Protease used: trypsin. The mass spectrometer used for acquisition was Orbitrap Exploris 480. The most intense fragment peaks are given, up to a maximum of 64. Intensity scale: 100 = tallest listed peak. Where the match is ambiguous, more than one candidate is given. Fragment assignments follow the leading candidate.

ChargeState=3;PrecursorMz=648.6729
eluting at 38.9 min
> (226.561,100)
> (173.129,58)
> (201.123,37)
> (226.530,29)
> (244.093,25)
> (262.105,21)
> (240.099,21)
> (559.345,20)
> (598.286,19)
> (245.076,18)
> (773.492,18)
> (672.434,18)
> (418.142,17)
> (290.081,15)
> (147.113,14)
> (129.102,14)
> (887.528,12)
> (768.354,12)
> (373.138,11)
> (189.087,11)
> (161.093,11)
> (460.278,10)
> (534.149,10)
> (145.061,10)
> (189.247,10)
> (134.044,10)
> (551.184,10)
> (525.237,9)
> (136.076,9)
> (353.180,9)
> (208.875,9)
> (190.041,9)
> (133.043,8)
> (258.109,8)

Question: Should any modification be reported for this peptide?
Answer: No.

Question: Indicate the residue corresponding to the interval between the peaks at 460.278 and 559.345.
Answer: The two peaks differ by 99.067; this matches valine (V), residue mass 99.068.

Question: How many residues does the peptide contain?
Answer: The peptide is 19 residues long.

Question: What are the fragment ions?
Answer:
147.113,y1 +K
173.129,y3^2+ +VV
460.278,y4 +D
559.345,y5 +V
672.434,y6 +L
887.528,y8 +NT
145.061,b2 +GS
768.354,b8
129.102,y1-18

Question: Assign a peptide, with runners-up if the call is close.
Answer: GSTTQHGVTSTNTLVDVVK, 99%

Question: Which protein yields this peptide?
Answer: Importin alpha re-exporter (DAEQUDRAFT_711810, A0A165PQ56, Daedalea quercina), residues 451 to 469 (not unique: other genes encoding it, 1).